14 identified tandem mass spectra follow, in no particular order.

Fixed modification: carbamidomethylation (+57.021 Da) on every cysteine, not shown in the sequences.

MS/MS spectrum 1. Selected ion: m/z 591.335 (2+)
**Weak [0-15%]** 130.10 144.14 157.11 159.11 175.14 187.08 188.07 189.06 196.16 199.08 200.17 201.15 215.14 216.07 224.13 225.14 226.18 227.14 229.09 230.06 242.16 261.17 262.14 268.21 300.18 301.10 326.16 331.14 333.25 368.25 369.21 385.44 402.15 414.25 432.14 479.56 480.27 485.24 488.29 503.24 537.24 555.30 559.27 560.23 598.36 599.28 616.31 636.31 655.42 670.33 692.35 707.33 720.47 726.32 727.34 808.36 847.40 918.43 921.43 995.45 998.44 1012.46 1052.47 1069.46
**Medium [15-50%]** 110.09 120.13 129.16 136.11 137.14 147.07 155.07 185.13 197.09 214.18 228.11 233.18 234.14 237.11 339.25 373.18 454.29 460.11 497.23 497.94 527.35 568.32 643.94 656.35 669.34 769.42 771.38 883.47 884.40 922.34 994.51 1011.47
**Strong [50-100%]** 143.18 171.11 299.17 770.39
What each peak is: {"155.07": "y1 +K(+8)", "268.21": "y2 +I", "339.25": "y3 +A", "454.29": "y4 +D", "568.32": "y5 +N", "669.34": "y6 +T", "770.39": "y7 +T", "883.47": "y8 +L", "1011.47": "y9 +Q", "171.11": "b2 +AV", "299.17": "b3 +Q", "137.14": "y1-H2O", "994.51": "y9-NH3", "143.18": "a2", "670.33": "y6 iso1", "771.38": "y7 iso1", "884.40": "y8 iso1", "995.45": "y9-NH3 iso1", "1012.46": "y9 iso1"}
Top hit: AVQLTTNDAIK(+8)
Estimated confidence: 0.99
Chemical formula: C44[13C]6H88N12[15N]2O18; Monoisotopic mass: 1180.6543 Da; Source protein: Methionine synthase reductase (MTRR, Q9UBK8)

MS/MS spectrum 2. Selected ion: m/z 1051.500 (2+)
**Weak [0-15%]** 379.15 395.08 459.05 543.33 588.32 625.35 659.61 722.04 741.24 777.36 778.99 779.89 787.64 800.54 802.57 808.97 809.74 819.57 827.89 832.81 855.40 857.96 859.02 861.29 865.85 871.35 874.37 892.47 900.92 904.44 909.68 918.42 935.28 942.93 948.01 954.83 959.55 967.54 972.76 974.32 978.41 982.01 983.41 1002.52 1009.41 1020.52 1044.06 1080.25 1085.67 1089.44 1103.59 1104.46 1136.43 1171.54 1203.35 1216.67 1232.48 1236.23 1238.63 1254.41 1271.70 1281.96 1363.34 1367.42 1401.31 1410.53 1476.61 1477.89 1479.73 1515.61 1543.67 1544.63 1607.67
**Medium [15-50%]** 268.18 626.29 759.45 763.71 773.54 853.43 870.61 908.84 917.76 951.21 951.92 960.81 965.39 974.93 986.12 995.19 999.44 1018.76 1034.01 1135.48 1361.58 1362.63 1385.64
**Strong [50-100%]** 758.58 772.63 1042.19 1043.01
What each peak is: {"268.18": "y2 +IK(+8)", "626.29": "y5 +NDE", "741.24": "y6 +D", "999.44": "y8 +EE", "1135.48": "y9 +K(+8)", "1271.70": "y10 +K(+8)", "1385.64": "y11 +N", "459.05": "b5", "588.32": "b6 +E", "967.54": "b9 +ENK(+8)", "1103.59": "b10 +K(+8)", "1361.58": "b12 +EE", "1476.61": "b13 +D", "1085.67": "b10-H2O", "908.84": "b16-H2O 2+", "853.43": "y7-NH3 or b15 2+", "1042.19": "prec-H2O 2+", "1136.43": "y9 iso1", "1362.63": "b12 iso1"}
Top hit: LSSGNEENK(+8)K(+8)EEDNDEIK(+8)
Estimated confidence: 0.99
Chemical formula: C65[13C]18H136N18[15N]6O38; Monoisotopic mass: 2100.9873 Da; Source protein: Cysteine and histidine-rich domain-containing protein 1 (CHORDC1, Q9UHD1)

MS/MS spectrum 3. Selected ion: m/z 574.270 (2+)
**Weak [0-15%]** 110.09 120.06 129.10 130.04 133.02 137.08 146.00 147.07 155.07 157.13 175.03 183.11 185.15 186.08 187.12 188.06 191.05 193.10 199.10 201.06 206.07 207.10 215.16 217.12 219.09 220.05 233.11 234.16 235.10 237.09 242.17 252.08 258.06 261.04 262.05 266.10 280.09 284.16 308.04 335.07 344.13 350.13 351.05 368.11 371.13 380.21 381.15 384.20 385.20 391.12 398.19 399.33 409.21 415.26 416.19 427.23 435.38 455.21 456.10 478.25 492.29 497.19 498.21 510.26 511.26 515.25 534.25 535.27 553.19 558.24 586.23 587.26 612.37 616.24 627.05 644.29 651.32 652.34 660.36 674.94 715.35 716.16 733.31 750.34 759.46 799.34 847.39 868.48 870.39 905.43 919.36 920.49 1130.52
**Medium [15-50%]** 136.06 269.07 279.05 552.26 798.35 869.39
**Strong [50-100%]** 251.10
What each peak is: {"155.07": "y1 +K(+8)", "284.16": "y2 +E", "415.26": "y3 +M", "552.26": "y4 +H", "651.32": "y5 +V", "798.35": "y6 +F", "869.39": "y7 +A", "279.05": "b2 +DY", "350.13": "b3 +A", "497.19": "b4 +F", "733.31": "b6 +VH", "266.10": "y2-H2O", "398.19": "y3-NH3", "534.25": "y4-H2O", "261.04": "b2-H2O", "715.35": "b6-H2O", "251.10": "a2", "110.09": "immonium H", "120.06": "immonium F", "136.06": "immonium Y", "351.05": "b3 iso1", "399.33": "y3-NH3 iso1", "416.19": "y3 iso1", "553.19": "y4 iso1", "652.34": "y5 iso1", "799.34": "y6 iso1", "870.39": "y7 iso1"}
Top hit: DYAFVHMEK(+8)
Estimated confidence: 0.99
Chemical formula: C46[13C]6H74N10[15N]2O15S; Monoisotopic mass: 1146.5259 Da; Source protein: RNA-binding protein 14 (RBM14, Q96PK6)

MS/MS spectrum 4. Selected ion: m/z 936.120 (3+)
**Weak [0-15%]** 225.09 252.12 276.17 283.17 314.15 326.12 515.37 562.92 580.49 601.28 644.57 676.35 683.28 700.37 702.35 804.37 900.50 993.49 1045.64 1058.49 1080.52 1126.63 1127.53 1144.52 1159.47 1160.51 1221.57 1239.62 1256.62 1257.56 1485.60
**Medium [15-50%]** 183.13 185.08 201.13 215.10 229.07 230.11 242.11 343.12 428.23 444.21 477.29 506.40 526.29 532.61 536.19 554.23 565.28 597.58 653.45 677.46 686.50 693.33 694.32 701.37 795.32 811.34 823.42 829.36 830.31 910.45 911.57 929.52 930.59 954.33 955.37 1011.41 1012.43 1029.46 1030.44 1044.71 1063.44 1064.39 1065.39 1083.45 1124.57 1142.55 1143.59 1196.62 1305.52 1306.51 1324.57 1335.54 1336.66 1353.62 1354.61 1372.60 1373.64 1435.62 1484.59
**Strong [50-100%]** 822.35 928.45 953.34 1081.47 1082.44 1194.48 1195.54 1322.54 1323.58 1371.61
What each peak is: {"185.08": "y1 +R(+10)", "314.15": "y2 +E", "428.23": "y3 +N", "565.28": "y4 +H", "283.17": "y4 2+", "693.33": "y5 +Q", "822.35": "y6 +E", "953.34": "y7 +M", "477.29": "y7 2+", "1081.47": "y8 +Q", "1194.48": "y9 +L", "1322.54": "y10 +Q", "1435.62": "y11 +I", "1127.53": "y18 2+", "229.07": "b2 +EV", "554.23": "b5 +TSH", "701.37": "b6 +F", "829.36": "b7 +Q", "928.45": "b8 +V", "1029.46": "b9 +T", "515.37": "b9 2+", "1142.55": "b10 +L", "1256.62": "b11 +N", "1371.61": "b12 +D", "686.50": "b12 2+", "993.49": "b17 2+", "804.37": "y6-H2O", "1063.44": "y8-H2O", "1064.39": "y8-NH3", "1305.52": "y10-NH3", "536.19": "b5-H2O", "683.28": "b6-H2O", "811.34": "b7-H2O", "910.45": "b8-H2O", "1124.57": "b10-H2O", "1353.62": "b12-H2O", "677.46": "b12-H2O 2+", "201.13": "a2", "526.29": "a5", "694.32": "y5 iso1", "702.35": "b6 iso1", "823.42": "y6 iso1", "830.31": "b7 iso1", "929.52": "b8 iso1", "954.33": "y7 iso1", "1030.44": "b9 iso1", "1065.39": "y8-NH3 iso1", "1082.44": "y8 iso1", "1306.51": "y10-NH3 iso1", "1323.58": "y10 iso1", "1372.60": "b12 iso1"}
Top hit: EVTSHFQVTLNDIQLQMEQHNER(+10)
Estimated confidence: 0.99
Chemical formula: C112[13C]6H186N32[15N]4O41S; Monoisotopic mass: 2805.3380 Da; Source protein: Alpha-taxilin (TXLNA, P40222)

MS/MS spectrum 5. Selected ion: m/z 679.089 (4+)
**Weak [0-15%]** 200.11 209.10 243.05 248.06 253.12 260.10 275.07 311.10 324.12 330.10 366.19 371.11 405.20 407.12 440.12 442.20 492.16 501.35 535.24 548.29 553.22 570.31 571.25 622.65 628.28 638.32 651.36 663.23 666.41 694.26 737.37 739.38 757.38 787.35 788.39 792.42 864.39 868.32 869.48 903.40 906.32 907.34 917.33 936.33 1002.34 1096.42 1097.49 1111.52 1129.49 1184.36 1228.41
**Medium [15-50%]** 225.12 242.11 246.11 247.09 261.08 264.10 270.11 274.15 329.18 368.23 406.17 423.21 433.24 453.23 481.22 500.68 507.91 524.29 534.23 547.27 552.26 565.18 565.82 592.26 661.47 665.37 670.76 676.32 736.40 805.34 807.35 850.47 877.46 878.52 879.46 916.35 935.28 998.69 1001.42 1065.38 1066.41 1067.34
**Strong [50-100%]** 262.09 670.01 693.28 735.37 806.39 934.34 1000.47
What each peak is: {"366.19": "y4", "423.21": "y5 +G", "638.32": "y7 +SQ", "735.37": "y8 +P", "806.39": "y9 +A", "903.40": "y10 +P", "1000.47": "y11 +P", "500.68": "y11 2+", "1129.49": "y12 +E", "850.47": "y17 2+", "242.11": "b2 +LQ", "371.11": "b3 +E", "442.20": "b4 +A", "570.31": "b5 +Q", "1111.52": "b10", "405.20": "y5-H2O", "225.12": "b2-NH3", "552.26": "b5-H2O", "553.22": "b5-H2O iso1", "736.40": "y8 iso1", "807.35": "y9 iso1", "1001.42": "y11 iso1"}
Top hit: LQEAQMQQGPEAHK(+8)EPPAPSQGPGGK(+8)
Estimated confidence: 0.99
Chemical formula: C102[13C]12H181N31[15N]4O39S; Monoisotopic mass: 2712.3261 Da; Source protein: mRNA export factor GLE1 (GLE1, Q53GS7)

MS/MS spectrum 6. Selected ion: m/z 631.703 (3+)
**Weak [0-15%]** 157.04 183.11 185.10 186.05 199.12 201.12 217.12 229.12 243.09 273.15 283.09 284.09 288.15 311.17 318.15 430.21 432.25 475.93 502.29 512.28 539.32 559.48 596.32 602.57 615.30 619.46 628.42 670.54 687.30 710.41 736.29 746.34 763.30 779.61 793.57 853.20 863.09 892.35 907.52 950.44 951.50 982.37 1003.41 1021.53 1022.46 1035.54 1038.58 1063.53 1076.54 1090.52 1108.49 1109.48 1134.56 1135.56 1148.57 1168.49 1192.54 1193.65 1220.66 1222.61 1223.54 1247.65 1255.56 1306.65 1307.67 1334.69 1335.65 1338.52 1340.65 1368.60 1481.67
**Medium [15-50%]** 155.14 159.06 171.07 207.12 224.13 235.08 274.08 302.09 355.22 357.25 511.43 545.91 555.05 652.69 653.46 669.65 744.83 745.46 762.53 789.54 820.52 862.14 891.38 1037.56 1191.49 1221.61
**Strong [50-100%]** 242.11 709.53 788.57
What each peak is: {"155.14": "y1 +K(+8)", "242.11": "y2 +S", "355.22": "y3 +I", "1037.56": "y10", "602.57": "y11 2+ +R(+10)", "709.53": "y13 2+ +IT", "744.83": "y14 2+ +A", "788.57": "y15 2+ +S", "862.14": "y16 2+ +F", "171.07": "b2 +GL", "318.15": "b3 +F", "224.13": "y2-H2O", "779.61": "y15-H2O 2+", "1038.58": "y10 iso1"}
Top hit: GLFSAITR(+10)PTAVNSLISK(+8)
Estimated confidence: 0.99
Chemical formula: C72[13C]12H143N17[15N]6O25; Monoisotopic mass: 1892.0850 Da; Source protein: E3 UFM1-protein ligase 1 (UFL1, O94874)

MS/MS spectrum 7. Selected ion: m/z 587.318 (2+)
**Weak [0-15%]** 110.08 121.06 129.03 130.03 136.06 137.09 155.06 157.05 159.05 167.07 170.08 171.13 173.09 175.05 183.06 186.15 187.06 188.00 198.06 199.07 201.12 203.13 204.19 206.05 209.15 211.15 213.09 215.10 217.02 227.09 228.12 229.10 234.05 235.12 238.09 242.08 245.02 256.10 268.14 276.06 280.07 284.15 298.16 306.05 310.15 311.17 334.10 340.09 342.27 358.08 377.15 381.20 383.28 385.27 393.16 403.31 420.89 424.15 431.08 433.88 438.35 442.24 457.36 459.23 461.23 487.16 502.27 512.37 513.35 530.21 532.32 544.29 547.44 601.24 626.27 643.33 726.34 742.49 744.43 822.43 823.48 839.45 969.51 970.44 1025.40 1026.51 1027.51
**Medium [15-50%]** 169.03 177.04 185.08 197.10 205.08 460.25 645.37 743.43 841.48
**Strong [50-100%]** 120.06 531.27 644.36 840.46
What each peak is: {"185.08": "y1 +R(+10)", "256.10": "y2 +A", "460.25": "y4 +GF", "531.27": "y5 +A", "644.36": "y6 +L", "743.43": "y7 +V", "840.46": "y8 +P", "420.89": "y8 2+", "969.51": "y9 +E", "1026.51": "y10 +G", "205.08": "b2 +FG", "334.10": "b3 +E", "431.08": "b4 +P", "530.21": "b5 +V", "643.33": "b6 +L", "167.07": "y1-H2O", "238.09": "y2-H2O", "442.24": "y4-H2O", "187.06": "b2-H2O", "177.04": "a2", "306.05": "a3", "461.23": "y4 iso1", "532.32": "y5 iso1", "645.37": "y6 iso1", "744.43": "y7 iso1", "841.48": "y8 iso1", "970.44": "y9 iso1", "1027.51": "y10 iso1"}
Top hit: FGEPVLAGFAR(+10)
Estimated confidence: 0.99
Chemical formula: C49[13C]6H82N10[15N]4O14; Monoisotopic mass: 1172.6218 Da; Source protein: Phosphoribosylformylglycinamidine synthase (PFAS, O15067)

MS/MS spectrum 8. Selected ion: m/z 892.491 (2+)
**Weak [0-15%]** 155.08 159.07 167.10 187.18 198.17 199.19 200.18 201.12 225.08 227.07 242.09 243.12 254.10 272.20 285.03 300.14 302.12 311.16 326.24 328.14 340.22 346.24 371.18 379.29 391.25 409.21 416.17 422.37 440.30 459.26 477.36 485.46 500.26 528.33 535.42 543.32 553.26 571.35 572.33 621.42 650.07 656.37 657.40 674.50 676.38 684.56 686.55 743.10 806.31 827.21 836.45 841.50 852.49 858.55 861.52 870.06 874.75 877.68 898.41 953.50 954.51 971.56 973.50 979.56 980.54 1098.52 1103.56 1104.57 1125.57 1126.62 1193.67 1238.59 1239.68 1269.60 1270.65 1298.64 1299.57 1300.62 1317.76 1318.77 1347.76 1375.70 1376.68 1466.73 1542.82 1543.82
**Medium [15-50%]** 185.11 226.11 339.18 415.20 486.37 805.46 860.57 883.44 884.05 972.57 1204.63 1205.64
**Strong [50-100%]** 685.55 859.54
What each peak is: {"185.11": "y1 +R(+10)", "409.21": "y3 +HS", "621.42": "y5 +LV", "805.46": "y7 +PS", "971.56": "y8 +R(+10)", "486.37": "y8 2+", "685.55": "y12 2+", "300.14": "b2 +IW", "415.20": "b3 +D", "528.33": "b4 +I", "979.56": "b8", "1375.70": "b12", "167.10": "y1-H2O", "254.10": "y2-H2O", "391.25": "y3-H2O", "953.50": "y8-H2O", "1125.57": "y10-H2O", "1238.59": "y11-H2O", "1466.73": "y13-H2O", "500.26": "a4", "1347.76": "a12", "272.20": "y2 or a2", "883.44": "prec-H2O 2+", "159.07": "immonium W", "416.17": "b3 iso1", "806.31": "y7 iso1", "980.54": "b8 iso1", "1376.68": "b12 iso1"}
Top hit: IWDILGDR(+10)PSLVHSR(+10)
Estimated confidence: 0.99
Chemical formula: C67[13C]12H126N16[15N]8O22; Monoisotopic mass: 1782.9644 Da; Source protein: Periodic tryptophan protein 1 homolog (PWP1, Q13610)

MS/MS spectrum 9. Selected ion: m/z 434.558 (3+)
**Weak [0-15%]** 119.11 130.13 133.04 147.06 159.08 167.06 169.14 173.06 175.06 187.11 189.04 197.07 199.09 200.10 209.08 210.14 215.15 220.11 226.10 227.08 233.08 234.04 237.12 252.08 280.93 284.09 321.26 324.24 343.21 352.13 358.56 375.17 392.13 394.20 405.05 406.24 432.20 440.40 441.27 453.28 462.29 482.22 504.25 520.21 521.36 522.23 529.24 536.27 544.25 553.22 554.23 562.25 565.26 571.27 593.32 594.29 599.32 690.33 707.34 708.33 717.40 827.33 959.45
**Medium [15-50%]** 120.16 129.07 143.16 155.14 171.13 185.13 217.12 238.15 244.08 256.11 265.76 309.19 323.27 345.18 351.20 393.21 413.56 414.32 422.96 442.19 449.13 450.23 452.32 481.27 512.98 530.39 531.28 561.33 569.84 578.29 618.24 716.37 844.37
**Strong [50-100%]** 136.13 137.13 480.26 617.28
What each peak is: {"185.13": "y1 +R(+10)", "256.11": "y2 +A", "393.21": "y3 +H", "530.39": "y4 +H", "617.28": "y5 +S", "716.37": "y6 +V", "844.37": "y7 +Q", "422.96": "y7 2+", "959.45": "y8 +D", "480.26": "y8 2+", "129.07": "b2 +AG", "167.06": "y1-H2O", "238.15": "y2-H2O", "375.17": "y3-H2O", "599.32": "y5-H2O", "343.21": "b4 or b7 2+", "394.20": "y3 iso1", "531.28": "y4 iso1", "618.24": "y5 iso1", "717.40": "y6 iso1"}
Top hit: AGLTDQVSHHAR(+10)
Estimated confidence: 0.99
Chemical formula: C47[13C]6H86N16[15N]4O18; Monoisotopic mass: 1300.6512 Da; Source protein: Atlastin-2 (ATL2, Q8NHH9)

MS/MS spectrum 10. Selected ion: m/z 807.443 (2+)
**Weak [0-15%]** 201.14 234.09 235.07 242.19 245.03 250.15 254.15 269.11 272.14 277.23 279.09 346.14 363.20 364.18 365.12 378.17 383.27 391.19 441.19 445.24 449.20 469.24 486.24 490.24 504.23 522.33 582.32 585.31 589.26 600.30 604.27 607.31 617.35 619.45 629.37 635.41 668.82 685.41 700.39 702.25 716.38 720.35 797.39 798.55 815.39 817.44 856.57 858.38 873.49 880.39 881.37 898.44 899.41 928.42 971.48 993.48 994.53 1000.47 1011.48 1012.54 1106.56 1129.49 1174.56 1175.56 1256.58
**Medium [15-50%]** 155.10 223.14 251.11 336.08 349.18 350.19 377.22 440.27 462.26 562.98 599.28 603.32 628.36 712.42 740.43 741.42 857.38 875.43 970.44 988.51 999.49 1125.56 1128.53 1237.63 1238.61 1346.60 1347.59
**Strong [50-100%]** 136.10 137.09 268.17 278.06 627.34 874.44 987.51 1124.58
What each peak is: {"155.10": "y1 +K(+8)", "268.17": "y2 +L", "383.27": "y3 +D", "440.27": "y4 +G", "603.32": "y5 +Y", "716.38": "y6 +I", "817.44": "y7 +T", "874.44": "y8 +G", "987.51": "y9 +I", "1124.58": "y10 +H", "562.98": "y10 2+", "1237.63": "y11 +L", "619.45": "y11 2+", "668.82": "y12 2+ +V", "278.06": "b3 +GGY", "377.22": "b4 +V", "490.24": "b5 +L", "627.34": "b6 +H", "740.43": "b7 +I", "797.39": "b8 +G", "898.44": "b9 +T", "1011.48": "b10 +I", "1174.56": "b11 +Y", "1346.60": "b13 +GD", "251.11": "y2-NH3", "585.31": "y5-H2O", "857.38": "y8-NH3", "1106.56": "y10-H2O", "880.39": "b9-H2O", "993.48": "b10-H2O", "349.18": "a4", "462.26": "a5", "599.28": "a6", "712.42": "a7", "250.15": "y2-H2O or a3", "798.55": "prec-H2O 2+", "136.10": "immonium Y", "378.17": "b4 iso1", "441.19": "y4 iso1", "604.27": "y5 iso1", "628.36": "b6 iso1", "741.42": "b7 iso1", "858.38": "y8-NH3 iso1", "875.43": "y8 iso1", "899.41": "b9 iso1", "988.51": "y9 iso1", "1012.54": "b10 iso1", "1125.56": "y10 iso1", "1238.61": "y11 iso1", "1347.59": "b13 iso1"}
Top hit: GGYVLHIGTIYGDLK(+8)
Estimated confidence: 0.99
Chemical formula: C69[13C]6H116N16[15N]2O21; Monoisotopic mass: 1612.8704 Da; Source protein: Alanine--tRNA ligase, cytoplasmic (AARS1, P49588)

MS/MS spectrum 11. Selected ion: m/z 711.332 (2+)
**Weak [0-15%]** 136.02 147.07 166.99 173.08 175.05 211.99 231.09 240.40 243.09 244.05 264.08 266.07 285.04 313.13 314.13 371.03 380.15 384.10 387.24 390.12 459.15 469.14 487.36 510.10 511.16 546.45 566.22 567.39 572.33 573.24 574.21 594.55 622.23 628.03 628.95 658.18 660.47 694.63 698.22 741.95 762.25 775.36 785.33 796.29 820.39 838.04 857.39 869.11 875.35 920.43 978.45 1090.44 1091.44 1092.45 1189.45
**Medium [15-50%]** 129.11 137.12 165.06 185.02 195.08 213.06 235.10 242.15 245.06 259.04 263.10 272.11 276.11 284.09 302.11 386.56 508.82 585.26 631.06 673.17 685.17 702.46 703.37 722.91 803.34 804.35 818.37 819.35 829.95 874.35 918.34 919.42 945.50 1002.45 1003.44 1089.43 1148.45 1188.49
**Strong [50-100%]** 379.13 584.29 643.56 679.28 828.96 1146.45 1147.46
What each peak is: {"185.02": "y1 +R(+10)", "272.11": "y2 +S", "573.24": "y5 +TAE", "803.34": "y7 +TE", "874.35": "y8 +A", "945.50": "y9 +A", "1002.45": "y10 +G", "1089.43": "y11 +S", "1146.45": "y12 +G", "276.11": "b2 +FQ", "384.10": "y3-NH3", "785.33": "y7-H2O", "857.39": "y8-NH3", "259.04": "b2-NH3", "459.15": "b5-H2O", "702.46": "prec-H2O 2+", "875.35": "y8 iso1", "1090.44": "y11 iso1", "1147.46": "y12 iso1"}
Top hit: FQGSGAATETAESR(+10)
Estimated confidence: 0.99
Chemical formula: C51[13C]6H90N14[15N]4O24; Monoisotopic mass: 1420.6458 Da; Source protein: Histone-lysine N-methyltransferase SETD1A (SETD1A, O15047)

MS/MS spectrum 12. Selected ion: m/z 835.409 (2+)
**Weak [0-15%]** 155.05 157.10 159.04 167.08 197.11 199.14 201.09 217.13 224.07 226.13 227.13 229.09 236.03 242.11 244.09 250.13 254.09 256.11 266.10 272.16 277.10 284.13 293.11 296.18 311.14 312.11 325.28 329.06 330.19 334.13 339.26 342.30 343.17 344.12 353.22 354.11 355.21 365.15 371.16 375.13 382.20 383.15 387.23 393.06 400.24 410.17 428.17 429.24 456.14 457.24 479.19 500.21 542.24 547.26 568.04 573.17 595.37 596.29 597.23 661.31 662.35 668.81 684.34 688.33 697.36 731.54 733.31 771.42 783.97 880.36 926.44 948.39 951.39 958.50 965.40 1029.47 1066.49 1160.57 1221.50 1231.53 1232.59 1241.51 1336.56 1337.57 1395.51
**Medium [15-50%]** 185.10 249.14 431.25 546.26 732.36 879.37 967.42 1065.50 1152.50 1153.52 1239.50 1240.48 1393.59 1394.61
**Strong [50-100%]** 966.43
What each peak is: {"185.10": "y1 +R(+10)", "284.13": "y2 +V", "546.26": "y4 +DF", "661.31": "y5 +D", "732.36": "y6 +A", "879.37": "y7 +F", "966.43": "y8 +S", "1065.50": "y9 +V", "1152.50": "y10 +S", "1336.56": "y12 +PS", "668.81": "y12 2+", "1393.59": "y13 +G", "277.10": "b2 +LY", "334.13": "b3 +G", "167.08": "y1-H2O", "266.10": "y2-H2O", "948.39": "y8-H2O", "500.21": "b5-H2O", "249.14": "a2", "431.25": "y3 or b4", "1239.50": "b12 or y11", "547.26": "y4 iso1", "662.35": "y5 iso1", "733.31": "y6 iso1", "880.36": "y7 iso1", "967.42": "y8 iso1", "1066.49": "y9 iso1", "1153.52": "y10 iso1", "1337.57": "y12 iso1", "1394.61": "y13 iso1"}
Top hit: LYGPSSVSFADDFVR(+10)
Estimated confidence: 0.99
Chemical formula: C70[13C]6H110N14[15N]4O24; Monoisotopic mass: 1668.8023 Da; Source protein: Serpin H1 (SERPINH1, P50454)

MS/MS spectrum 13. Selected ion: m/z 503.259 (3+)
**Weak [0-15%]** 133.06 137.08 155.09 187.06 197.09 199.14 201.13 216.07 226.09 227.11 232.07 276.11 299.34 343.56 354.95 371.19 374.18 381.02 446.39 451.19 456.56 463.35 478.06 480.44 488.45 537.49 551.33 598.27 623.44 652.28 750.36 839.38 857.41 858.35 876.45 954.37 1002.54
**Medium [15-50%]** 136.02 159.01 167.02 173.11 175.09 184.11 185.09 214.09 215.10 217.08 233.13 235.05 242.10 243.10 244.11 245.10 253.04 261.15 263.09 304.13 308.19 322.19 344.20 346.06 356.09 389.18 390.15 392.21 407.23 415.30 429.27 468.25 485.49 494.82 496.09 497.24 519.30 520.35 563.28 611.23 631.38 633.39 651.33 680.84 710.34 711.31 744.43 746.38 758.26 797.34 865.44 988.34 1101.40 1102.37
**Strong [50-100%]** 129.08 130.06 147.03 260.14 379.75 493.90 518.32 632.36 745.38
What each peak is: {"147.03": "y1 +K", "260.14": "y2 +I", "389.18": "y3 +E", "631.38": "y5 +KN", "744.43": "y6 +L", "857.41": "y7 +I", "429.27": "y7 2+", "226.09": "b2 +QP", "407.23": "b3 +T(ph)", "129.08": "y1-H2O", "242.10": "y2-H2O", "371.19": "y3-H2O", "632.36": "b11-H3PO4 2+", "551.33": "y9 2+ or b9-H2O 2+"}
Top hit: QPT(ph)M(ox)PILKNEIK
Estimated confidence: 0.90
Alternative assignments: FDKDHDVMLFLK (0.05)
More than one peptide fits the precursor and some of the fragments.
Chemical formula: C63H111N16O22PS; Monoisotopic mass: 1506.7517 Da; Source protein: Lysine-specific demethylase 3A (KDM3A, Q9Y4C1)

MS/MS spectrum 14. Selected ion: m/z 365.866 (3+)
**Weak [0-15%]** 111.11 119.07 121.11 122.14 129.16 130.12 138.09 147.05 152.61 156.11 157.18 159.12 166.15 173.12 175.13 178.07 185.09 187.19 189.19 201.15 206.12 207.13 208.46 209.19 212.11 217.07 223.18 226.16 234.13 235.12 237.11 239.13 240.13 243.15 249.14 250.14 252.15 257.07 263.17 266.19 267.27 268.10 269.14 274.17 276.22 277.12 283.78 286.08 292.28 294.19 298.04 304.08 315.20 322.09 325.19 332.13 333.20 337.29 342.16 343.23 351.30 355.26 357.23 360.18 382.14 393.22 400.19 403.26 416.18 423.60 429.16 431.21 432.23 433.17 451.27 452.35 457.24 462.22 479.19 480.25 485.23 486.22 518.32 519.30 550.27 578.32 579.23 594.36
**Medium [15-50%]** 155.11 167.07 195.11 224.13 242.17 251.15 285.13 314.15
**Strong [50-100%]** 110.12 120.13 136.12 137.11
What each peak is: {"155.11": "y1 +K(+8)", "242.17": "y2 +S", "355.26": "y3 +L", "518.32": "y4 +Y", "285.13": "b2 +FH", "342.16": "b3 +G", "479.19": "b4 +H", "578.32": "b5 +V", "137.11": "y1-H2O", "224.13": "y2-H2O", "314.15": "a3", "110.12": "immonium H", "120.13": "immonium F", "136.12": "immonium Y", "480.25": "b4 iso1", "519.30": "y4 iso1"}
Top hit: FHGHVYLSK(+8)
Estimated confidence: 0.99
Chemical formula: C46[13C]6H74N12[15N]2O12; Monoisotopic mass: 1094.5753 Da; Source protein: Nonsense-mediated mRNA decay factor SMG7 (SMG7, Q92540)

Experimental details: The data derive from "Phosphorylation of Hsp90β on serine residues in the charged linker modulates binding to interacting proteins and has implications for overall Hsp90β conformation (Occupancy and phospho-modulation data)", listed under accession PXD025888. Sample species: Homo sapiens. MS/MS acquired on Orbitrap Fusion. Fragment tolerance: 0.5 m/z.